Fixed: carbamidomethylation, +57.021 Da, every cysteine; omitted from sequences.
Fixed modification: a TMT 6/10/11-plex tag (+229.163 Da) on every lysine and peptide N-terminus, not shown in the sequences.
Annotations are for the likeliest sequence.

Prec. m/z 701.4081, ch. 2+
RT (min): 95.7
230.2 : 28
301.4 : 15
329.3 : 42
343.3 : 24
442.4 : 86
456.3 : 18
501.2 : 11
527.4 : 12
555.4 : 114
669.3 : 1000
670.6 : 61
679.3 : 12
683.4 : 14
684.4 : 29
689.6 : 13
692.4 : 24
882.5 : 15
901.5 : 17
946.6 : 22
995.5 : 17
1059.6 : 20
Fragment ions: 501.2 y5, 946.6 y10, 1059.6 y11, 343.3 b1, 456.3 b2, 901.5 b7, 692.4 prec-H2O(2+)
Assignment: LLGGALM(ox)PTAGR, 0.90
PTMs: oxidation on M7 | Error: +0.3 ppm | Explained intensity: 9% | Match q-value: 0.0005 | Order taken from the database: G3-M7, P8-R12

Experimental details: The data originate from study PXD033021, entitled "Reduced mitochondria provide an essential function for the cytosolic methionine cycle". Taxon: Paratrimastix pyriformis. Conditions of this sample: material: cells; tmt channels: differential centrifugation subcellular fractions (LOPIT). Proteins were proteolysed with trypsin. Fragmentation was carried out by CID, with Orbitrap Fusion as the instrument. Expect fragment mass errors of up to 0.5 m/z.